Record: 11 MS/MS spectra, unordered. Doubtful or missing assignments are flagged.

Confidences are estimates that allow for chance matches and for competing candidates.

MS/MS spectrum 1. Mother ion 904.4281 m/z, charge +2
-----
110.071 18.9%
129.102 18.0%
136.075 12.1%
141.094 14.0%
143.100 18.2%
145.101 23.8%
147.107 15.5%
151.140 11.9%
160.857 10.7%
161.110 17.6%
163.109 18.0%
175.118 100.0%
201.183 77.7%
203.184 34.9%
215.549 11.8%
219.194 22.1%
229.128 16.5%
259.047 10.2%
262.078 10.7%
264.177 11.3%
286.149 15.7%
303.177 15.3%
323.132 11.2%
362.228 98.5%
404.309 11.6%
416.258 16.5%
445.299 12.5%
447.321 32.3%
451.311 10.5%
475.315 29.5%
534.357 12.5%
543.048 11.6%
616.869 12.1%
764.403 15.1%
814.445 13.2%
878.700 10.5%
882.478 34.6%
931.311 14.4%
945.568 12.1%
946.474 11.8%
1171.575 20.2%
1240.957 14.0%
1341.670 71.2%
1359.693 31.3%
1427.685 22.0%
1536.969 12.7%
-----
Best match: [+304.2054]-GLSSDS[+79.9663]LSNM[+15.9949]IQR (60%); or [+304.2054]-GLSSDSLS[+79.9663]NM[+15.9949]IQR (40%)
These differ only in where the modification sits.
Protein match: Uncharacterized protein (PHATRDRAFT_bd1686, B7S450) | Location: 336-348 | Taxon: Phaeodactylum tricornutum
Fragment annotation, taking the likeliest candidate:
175.118 → y1
286.149 → y2-17
303.177 → y2
362.228 → b1
416.258 → y3
447.321 → a2
475.315 → b2
534.357 → a3
764.403 → b5
946.474 → y8-98

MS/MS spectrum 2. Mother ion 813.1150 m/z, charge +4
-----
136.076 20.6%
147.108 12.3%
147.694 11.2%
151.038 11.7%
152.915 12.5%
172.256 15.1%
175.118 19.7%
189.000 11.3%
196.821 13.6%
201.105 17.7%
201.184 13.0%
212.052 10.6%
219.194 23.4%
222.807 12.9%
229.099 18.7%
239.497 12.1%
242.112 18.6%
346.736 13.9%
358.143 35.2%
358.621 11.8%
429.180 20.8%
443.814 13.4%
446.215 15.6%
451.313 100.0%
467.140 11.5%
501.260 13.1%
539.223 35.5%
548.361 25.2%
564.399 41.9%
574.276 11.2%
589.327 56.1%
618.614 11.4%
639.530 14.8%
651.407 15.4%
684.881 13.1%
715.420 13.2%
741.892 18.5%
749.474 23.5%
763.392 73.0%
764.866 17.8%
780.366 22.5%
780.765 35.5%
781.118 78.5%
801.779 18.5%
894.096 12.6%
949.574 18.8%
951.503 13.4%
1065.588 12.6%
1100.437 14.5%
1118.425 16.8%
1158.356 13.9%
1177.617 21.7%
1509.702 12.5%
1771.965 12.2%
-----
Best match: [+42.0106]-SDSEDYHIESTDAGAS[+79.9663]ATIPMEAGQIK[+304.2054] (25%); or [+42.0106]-SDSEDYHIES[+79.9663]TDAGASATIPMEAGQIK[+304.2054] (20%); or [+42.0106]-SDSEDYHIEST[+79.9663]DAGASATIPMEAGQIK[+304.2054] (10%); or [+42.0106]-SDSEDYHIESTDAGASAT[+79.9663]IPMEAGQIK[+304.2054] (10%)
These differ only in where the modification sits.
Fragment annotation, taking the likeliest candidate:
136.076 → Imm-Y
346.736 → y3^2
358.143 → int(PME)
429.180 → int(PMEA)
451.313 → y1
564.399 → y2
589.327 → y8^2
749.474 → y4
949.574 → y6
1100.437 → b9-18
1118.425 → b9

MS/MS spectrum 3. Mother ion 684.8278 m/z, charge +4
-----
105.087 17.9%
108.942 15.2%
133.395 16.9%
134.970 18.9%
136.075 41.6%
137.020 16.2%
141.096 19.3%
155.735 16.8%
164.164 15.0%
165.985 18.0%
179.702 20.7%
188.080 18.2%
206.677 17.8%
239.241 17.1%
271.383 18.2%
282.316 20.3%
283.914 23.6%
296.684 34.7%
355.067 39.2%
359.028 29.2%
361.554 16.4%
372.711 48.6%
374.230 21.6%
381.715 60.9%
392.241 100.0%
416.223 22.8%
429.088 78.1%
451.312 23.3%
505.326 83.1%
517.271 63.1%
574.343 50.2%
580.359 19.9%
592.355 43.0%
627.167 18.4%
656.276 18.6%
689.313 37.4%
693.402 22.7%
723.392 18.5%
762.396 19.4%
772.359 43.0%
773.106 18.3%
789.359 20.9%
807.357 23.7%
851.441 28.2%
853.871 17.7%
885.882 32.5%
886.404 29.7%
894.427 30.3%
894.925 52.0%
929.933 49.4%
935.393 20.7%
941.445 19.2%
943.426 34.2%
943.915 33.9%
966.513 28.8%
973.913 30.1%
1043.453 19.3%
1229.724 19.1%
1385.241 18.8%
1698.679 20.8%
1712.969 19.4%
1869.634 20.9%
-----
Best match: [+304.2054]-SISTSADGTYK[+304.2054]M[+15.9949]T[+79.9663]GDTGSPR (70%); or [+304.2054]-SISTS[+79.9663]ADGTYK[+304.2054]M[+15.9949]TGDTGSPR (15%); or [+304.2054]-SISTSADGT[+79.9663]YK[+304.2054]M[+15.9949]TGDTGSPR (10%)
These differ only in where the modification sits.
Protein match: Protein kinase domain-containing protein (PHATR_7088, B5Y4H6) | Location: 48-67 | Taxon: Phaeodactylum tricornutum
Fragment annotation, taking the likeliest candidate:
136.075 → Imm-Y
392.241 → b1
416.223 → y4
505.326 → b2
517.271 → y5
574.343 → b3-18
592.355 → b3
689.313 → y7
693.402 → b4
772.359 → y8-98
894.427 → y14-98^2
894.925 → y14-98^2 13C
929.933 → y15-98^2
943.426 → y14^2
966.513 → b7

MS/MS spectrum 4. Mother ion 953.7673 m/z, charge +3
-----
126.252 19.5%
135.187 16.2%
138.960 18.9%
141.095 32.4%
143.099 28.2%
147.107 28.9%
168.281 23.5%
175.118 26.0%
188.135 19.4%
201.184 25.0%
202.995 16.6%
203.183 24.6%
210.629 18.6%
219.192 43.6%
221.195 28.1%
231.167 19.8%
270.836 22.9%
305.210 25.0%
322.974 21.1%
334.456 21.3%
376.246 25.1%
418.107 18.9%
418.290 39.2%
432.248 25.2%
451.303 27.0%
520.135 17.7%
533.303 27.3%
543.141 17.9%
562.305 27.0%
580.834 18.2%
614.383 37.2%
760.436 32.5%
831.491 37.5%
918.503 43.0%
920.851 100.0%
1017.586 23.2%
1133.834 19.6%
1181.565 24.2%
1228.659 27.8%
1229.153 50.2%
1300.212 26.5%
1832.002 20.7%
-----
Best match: [+304.2054]-IVENASVDS[+79.9663]DDIYTM[+15.9949]SGETGSLR (30%); or [+304.2054]-IVENASVDSDDIYTM[+15.9949]S[+79.9663]GETGSLR (25%); or [+304.2054]-IVENASVDSDDIY[+79.9663]TM[+15.9949]SGETGSLR (20%); or [+304.2054]-IVENASVDSDDIYT[+79.9663]M[+15.9949]SGETGSLR (15%)
These differ only in where the modification sits.
Protein match: Protein kinase domain-containing protein (PHATR_43968, B5Y4X7) | Location: 541-563 | Taxon: Phaeodactylum tricornutum
Fragment annotation, taking the likeliest candidate:
175.118 → y1
305.210 → cleaved tag
418.290 → b1
432.248 → y4
533.303 → y5
760.436 → b4
831.491 → b5
918.503 → b6
1017.586 → b7

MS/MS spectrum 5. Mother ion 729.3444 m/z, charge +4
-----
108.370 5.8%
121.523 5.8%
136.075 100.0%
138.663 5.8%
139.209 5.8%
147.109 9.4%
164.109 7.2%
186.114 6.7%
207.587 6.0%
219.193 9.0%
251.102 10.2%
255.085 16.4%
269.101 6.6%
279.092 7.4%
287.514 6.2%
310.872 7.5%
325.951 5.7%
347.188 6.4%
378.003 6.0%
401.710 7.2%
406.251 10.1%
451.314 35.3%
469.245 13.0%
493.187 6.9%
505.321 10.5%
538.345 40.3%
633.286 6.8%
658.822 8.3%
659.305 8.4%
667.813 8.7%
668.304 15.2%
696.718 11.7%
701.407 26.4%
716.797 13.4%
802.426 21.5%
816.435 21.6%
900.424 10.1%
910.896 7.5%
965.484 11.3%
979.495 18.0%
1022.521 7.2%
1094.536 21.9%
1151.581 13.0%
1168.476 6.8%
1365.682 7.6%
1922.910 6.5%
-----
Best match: [+304.2054]-TVGS[+79.9663]GGGYGDQSVATVDYDYSK[+304.2054] (98%)
Protein match: PDZ domain-containing protein (PHATRDRAFT_47657, B7G4F8) | Location: 418-439 | Taxon: Phaeodactylum tricornutum
Fragment annotation:
136.075 → Imm-Y
251.102 → int(YS)
406.251 → b1
451.314 → y1
493.187 → int(VDYD)
505.321 → b2
538.345 → y2
701.407 → y3
802.426 → b7-98
816.435 → y4
965.484 → b8-98
979.495 → y5
1022.521 → b9-98
1094.536 → y6
1168.476 → y19-17^2
1365.682 → y9

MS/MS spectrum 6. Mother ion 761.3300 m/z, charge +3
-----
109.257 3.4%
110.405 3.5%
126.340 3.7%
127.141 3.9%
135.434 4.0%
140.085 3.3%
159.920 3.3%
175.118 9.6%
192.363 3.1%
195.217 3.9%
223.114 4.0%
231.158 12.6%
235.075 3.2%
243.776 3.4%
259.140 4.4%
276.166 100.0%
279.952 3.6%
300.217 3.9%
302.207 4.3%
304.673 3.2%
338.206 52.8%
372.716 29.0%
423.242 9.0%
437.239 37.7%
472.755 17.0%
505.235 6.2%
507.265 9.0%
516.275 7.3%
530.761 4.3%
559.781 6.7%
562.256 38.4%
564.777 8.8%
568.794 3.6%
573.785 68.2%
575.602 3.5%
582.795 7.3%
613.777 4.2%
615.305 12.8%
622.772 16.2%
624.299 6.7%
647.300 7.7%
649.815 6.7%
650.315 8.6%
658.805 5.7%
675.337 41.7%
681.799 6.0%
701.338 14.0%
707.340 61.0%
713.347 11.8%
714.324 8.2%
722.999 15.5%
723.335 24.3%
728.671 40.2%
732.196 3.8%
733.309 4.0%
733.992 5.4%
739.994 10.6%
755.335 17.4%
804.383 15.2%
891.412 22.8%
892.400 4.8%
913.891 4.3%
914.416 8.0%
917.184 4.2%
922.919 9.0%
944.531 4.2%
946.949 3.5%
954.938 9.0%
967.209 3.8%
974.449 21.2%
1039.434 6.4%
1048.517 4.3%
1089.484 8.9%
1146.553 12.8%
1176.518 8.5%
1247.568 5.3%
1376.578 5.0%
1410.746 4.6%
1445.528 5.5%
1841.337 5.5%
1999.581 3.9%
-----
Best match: [+304.2054]-RVDS[+79.9663]EASDM[+15.9949]SELGNDTR (99%)
Fragment annotation:
175.118 → y1
231.158 → b1^2
235.075 → int(M[+15.9949]S)
259.140 → y2-17
276.166 → y2
338.206 → b3^2
372.716 → b4-98^2
437.239 → b5-98^2
472.755 → b6-98^2
505.235 → y4
516.275 → b7-98^2
562.256 → y5
573.785 → b8-98^2
613.777 → b8-18^2
622.772 → b8^2
647.300 → b9-98^2
675.337 → y6
728.671 → precursor-98^3
739.994 → precursor-64^3
755.335 → precursor-18^3
804.383 → y7
891.412 → y8
954.938 → b15-98^2
974.449 → y9-64
1146.553 → b8-98
1376.578 → y13-64

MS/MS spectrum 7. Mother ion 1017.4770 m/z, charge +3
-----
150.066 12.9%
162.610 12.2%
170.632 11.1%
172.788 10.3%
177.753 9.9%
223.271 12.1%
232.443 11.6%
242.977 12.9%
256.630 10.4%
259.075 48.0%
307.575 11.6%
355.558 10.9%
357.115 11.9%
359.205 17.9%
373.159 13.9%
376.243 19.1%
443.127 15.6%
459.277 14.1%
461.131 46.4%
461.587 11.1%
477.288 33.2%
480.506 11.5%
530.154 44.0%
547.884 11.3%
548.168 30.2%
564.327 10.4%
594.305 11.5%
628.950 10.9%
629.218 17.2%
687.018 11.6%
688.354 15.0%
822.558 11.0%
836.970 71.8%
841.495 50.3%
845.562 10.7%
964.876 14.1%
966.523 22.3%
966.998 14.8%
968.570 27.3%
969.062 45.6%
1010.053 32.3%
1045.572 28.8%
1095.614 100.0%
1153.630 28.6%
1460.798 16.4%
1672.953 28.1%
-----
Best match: [+42.0106]-S[+79.9663]M[+15.9949]SDSVSEASSATPLQVK[+304.2054]DESISPR (50%); or [+42.0106]-SM[+15.9949]S[+79.9663]DSVSEASSATPLQVK[+304.2054]DESISPR (20%); or [+42.0106]-SM[+15.9949]SDS[+79.9663]VSEASSATPLQVK[+304.2054]DESISPR (15%); or [+42.0106]-SM[+15.9949]SDSVS[+79.9663]EASSATPLQVK[+304.2054]DESISPR (10%)
These differ only in where the modification sits.
Protein match: Uncharacterized protein (PTTT1_LOCUS17672, A0A8J9S7D4) | Location: 2-26 | Taxon: Phaeodactylum tricornutum
Fragment annotation, taking the likeliest candidate:
259.075 → b2-98
359.205 → y3
461.131 → b4-98
548.168 → b5-98
688.354 → y6
836.970 → y12^2
966.523 → y15^2
1010.053 → y16^2
1045.572 → y17^2
1153.630 → y19^2
1672.953 → y12

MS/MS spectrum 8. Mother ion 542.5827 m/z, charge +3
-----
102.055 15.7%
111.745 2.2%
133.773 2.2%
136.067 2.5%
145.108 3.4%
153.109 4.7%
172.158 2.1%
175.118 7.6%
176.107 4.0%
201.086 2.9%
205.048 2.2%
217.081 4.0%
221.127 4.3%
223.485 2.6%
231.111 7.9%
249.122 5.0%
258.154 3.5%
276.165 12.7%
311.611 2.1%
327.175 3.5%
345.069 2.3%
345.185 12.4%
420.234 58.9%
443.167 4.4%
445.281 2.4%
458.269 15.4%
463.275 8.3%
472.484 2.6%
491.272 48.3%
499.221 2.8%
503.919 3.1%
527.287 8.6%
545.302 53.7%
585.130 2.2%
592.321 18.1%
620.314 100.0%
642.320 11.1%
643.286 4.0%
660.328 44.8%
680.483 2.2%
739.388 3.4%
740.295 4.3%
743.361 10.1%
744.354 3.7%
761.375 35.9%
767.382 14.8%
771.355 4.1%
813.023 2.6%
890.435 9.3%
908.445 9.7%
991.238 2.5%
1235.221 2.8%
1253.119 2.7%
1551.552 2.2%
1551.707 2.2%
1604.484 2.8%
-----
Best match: [+304.2054]-DAEFTDSLS[+79.9663]TR (95%)
Protein match: Fungal lipase-type domain-containing protein (PHATR_43856, B5Y4J7) | Location: 337-347 | Taxon: Phaeodactylum tricornutum
Fragment annotation:
102.055 → Imm-E
175.118 → y1
201.086 → int(AE)
217.081 → int(TD)
221.127 → int(FT-28)
231.111 → int(FT-18)
249.122 → int(FT)
258.154 → y2-18
276.165 → y2
345.185 → y3-98
420.234 → b1
443.167 → y3
458.269 → y4-98
463.275 → a2
491.272 → b2
545.302 → y5-98
592.321 → a3
620.314 → b3
643.286 → y5
660.328 → y6-98
739.388 → a4
740.295 → y6-18
761.375 → y7-98
767.382 → b4
908.445 → y8-98

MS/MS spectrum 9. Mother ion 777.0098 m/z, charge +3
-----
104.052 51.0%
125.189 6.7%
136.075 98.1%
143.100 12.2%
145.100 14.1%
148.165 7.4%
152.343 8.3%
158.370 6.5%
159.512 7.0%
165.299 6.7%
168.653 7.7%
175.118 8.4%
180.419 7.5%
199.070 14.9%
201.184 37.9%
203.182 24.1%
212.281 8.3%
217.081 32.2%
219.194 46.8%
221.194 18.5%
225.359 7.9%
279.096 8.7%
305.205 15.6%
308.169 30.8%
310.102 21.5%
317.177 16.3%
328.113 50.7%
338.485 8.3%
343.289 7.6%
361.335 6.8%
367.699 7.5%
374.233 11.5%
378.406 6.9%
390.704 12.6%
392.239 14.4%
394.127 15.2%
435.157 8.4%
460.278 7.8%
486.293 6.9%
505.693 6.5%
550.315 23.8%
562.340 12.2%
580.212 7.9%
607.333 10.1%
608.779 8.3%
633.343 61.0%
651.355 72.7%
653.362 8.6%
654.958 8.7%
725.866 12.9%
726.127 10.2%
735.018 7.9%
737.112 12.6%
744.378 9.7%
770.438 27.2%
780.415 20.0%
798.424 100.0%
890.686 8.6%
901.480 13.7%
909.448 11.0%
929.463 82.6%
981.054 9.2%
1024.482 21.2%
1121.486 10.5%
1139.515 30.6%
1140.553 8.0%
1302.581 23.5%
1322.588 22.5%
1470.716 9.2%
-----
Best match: [+304.2054]-SGTTFMYDDMK[+304.2054]ES[+79.9663]E (99%)
Protein match: Ubiquitin extension protein 3 (UBI3, B7FY02) | Location: 142-155 | Taxon: Phaeodactylum tricornutum
Fragment annotation:
104.052 → Imm-M
136.075 → Imm-Y
217.081 → y2-98
279.096 → int(YD)
392.239 → b1
550.315 → b3
633.343 → b4-18
651.355 → b4
780.415 → b5-18
798.424 → b5
909.448 → y5-98
929.463 → b6
1024.482 → y6-98
1139.515 → y7-98
1302.581 → y8-98
1322.588 → b9

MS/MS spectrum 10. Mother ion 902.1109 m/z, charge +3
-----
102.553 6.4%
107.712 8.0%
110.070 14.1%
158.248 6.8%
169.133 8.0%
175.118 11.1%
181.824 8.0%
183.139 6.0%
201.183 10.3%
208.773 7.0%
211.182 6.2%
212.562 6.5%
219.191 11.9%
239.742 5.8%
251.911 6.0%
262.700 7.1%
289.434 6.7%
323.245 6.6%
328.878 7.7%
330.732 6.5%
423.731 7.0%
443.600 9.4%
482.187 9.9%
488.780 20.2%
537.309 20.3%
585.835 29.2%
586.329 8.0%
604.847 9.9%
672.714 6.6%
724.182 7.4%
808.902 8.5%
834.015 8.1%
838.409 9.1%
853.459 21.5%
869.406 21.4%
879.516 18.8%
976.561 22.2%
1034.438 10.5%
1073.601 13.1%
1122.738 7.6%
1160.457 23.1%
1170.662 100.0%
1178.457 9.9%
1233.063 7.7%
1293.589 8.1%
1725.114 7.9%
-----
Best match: [+304.2054]-T[+79.9663]M[+15.9949]TNDAGSVASVPPPPVISGGPPR (50%); or [+304.2054]-TM[+15.9949]T[+79.9663]NDAGSVASVPPPPVISGGPPR (35%)
These differ only in where the modification sits.
Protein match: EH domain-containing protein (PTTT1_LOCUS121, A0A8J9RY42) | Location: 314-337 | Taxon: Phaeodactylum tricornutum
Fragment annotation, taking the likeliest candidate:
175.118 → y1
488.780 → y10^2
537.309 → y11^2
585.835 → y12^2
879.516 → y9
976.561 → y10
1073.601 → y11
1160.457 → b8-18
1170.662 → y12
1178.457 → b8

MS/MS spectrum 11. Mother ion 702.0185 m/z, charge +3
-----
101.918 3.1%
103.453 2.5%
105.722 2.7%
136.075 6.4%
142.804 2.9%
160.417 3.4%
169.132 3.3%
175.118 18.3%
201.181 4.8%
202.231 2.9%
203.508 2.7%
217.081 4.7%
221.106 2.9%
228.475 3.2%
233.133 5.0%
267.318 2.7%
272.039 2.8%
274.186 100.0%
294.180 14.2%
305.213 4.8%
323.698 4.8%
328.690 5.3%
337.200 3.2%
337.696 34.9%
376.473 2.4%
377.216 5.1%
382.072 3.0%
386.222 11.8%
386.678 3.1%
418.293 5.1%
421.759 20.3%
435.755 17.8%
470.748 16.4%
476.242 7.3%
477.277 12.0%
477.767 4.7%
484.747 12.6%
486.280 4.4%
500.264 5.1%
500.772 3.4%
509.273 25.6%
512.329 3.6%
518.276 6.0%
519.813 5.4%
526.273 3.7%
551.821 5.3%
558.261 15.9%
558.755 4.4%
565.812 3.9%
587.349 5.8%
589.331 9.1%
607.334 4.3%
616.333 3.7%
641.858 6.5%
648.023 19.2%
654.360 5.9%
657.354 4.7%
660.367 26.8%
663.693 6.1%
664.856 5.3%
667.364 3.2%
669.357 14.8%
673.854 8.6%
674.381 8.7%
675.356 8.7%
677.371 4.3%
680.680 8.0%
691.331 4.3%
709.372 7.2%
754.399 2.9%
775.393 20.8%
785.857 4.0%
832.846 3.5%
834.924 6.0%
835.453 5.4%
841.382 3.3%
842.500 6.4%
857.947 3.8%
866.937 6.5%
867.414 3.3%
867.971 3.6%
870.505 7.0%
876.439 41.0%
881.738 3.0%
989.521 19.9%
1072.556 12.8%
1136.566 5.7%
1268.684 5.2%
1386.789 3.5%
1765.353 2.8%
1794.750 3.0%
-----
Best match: [+304.2054]-RGS[+79.9663]SPVM[+15.9949]ITDALSDVR (85%); or [+304.2054]-RGSS[+79.9663]PVM[+15.9949]ITDALSDVR (15%)
These differ only in where the modification sits.
Protein match: Uncharacterized protein (PHATRDRAFT_25067, B7FR38) | Location: 89-104 | Taxon: Phaeodactylum tricornutum
Fragment annotation, taking the likeliest candidate:
175.118 → y1
217.081 → int(TD)
274.186 → y2
294.180 → b3-98^2
305.213 → cleaved tag
337.696 → b4-98^2
386.222 → b5-98^2
435.755 → b6-98^2
476.242 → y4
484.747 → b6^2
509.273 → b7-98^2
558.261 → b7^2
565.812 → b8-98^2
587.349 → b3-98
589.331 → y5
616.333 → b9-98^2
660.367 → y6
669.357 → precursor-98^3
673.854 → b10-98^2
674.381 → b4-98
680.680 → precursor-64^3
709.372 → b11-98^2
775.393 → y7
866.937 → b14-98^2
870.505 → b6-98
876.439 → y8
989.521 → y9
1072.556 → y10-64
1136.566 → y10
1268.684 → y12-64

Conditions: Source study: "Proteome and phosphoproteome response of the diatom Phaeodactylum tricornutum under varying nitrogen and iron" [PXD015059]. In terms of species, the sample is from Phaeodactylum tricornutum. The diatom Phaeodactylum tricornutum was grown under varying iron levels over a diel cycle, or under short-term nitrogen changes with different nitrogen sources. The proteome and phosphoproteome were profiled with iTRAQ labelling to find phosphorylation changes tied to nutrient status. Digestion enzyme: trypsin. Instrument used: LTQ Orbitrap Velos.